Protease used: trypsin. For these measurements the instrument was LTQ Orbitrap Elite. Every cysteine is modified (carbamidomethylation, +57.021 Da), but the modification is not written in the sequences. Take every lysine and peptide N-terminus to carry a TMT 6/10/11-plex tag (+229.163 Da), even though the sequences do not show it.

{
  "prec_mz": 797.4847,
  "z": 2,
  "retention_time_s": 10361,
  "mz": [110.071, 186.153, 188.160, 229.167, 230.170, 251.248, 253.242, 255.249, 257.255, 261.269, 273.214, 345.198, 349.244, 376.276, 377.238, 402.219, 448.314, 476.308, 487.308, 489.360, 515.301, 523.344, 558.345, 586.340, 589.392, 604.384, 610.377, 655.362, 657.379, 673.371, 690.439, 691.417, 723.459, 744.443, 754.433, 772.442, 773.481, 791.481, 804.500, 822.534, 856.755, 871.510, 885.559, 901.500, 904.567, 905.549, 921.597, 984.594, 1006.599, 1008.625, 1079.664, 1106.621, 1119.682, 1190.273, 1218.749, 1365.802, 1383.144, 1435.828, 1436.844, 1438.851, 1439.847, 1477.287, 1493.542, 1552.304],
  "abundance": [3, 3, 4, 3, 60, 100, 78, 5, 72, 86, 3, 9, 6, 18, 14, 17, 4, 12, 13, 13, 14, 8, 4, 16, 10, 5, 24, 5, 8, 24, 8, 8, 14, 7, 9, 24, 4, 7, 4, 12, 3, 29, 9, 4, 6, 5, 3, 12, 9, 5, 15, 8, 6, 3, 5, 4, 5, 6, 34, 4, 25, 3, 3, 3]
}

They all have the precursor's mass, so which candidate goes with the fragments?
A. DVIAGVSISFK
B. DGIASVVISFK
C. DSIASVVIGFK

Answer: B (DGIASVVISFK). Ion types: b and y; matched: 7 for A, 16 for B and 3 for C.

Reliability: secure
Fragment ions:
230.170	cleaved tag
345.198	b1
376.276	y1
402.219	b2
487.308	a3
515.301	b3
523.344	y2
558.345	a4
586.340	b4
610.377	y3
655.362	b5-H2O
673.371	b5
723.459	y4
744.443	a6
754.433	b6-H2O
772.442	b6
822.534	y5
871.510	b7
904.567	y6-NH3
921.597	y6
984.594	b8
1008.625	y7
1079.664	y8